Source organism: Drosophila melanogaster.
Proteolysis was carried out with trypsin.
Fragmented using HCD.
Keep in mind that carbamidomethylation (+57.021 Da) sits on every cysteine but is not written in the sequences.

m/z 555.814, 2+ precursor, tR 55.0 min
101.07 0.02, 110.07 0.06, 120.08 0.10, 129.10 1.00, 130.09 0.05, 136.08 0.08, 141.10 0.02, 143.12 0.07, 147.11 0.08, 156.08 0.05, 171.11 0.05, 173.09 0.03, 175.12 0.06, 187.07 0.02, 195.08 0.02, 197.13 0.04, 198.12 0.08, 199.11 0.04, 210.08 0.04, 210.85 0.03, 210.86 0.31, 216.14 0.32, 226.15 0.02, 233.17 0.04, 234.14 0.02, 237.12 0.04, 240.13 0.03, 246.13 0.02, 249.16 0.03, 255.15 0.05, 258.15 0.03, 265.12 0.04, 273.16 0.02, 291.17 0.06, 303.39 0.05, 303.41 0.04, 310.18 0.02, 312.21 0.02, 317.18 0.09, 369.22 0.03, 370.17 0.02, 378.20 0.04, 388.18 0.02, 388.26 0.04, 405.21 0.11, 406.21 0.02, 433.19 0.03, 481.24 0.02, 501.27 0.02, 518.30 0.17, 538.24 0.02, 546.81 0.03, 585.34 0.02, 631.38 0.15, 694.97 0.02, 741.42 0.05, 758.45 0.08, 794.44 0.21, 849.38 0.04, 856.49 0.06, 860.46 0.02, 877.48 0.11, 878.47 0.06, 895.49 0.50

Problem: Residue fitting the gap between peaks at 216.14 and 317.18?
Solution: With a residue mass of 101.05, threonine (T) matches the gap of 101.04.

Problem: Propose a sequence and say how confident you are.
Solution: SKTYILNGSK (confidence 99%)

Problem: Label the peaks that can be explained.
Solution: y(1) (147.11) | y(2) (234.14) | y(3) (291.17) | y(4) (405.21) | y(5) (518.30) | y(6) (631.38) | y(7) (794.44) | y(8) (895.49) | b(2) (216.14) | b(3) (317.18) | b(8) (877.48) | y(1)-H2O (129.10) | y(1)-NH3 (130.09) | y(3)-H2O (273.16) | y(4)-NH3 (388.18) | y(5)-NH3 (501.27) | y(8)-NH3 (878.47) | b(2)-H2O (198.12) | b(2)-NH3 (199.11) | b(8)-NH3 (860.46) | parent-H2O 2+ (546.81) | int TY-CO (237.12) | int TY (265.12) | int TYI (378.20) | imm. Y (136.08)

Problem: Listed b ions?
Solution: b2, b3 and b8.

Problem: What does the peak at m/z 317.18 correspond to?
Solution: The peak at m/z 317.18 is b(3): the first 3 residues (SKT), charge 1+.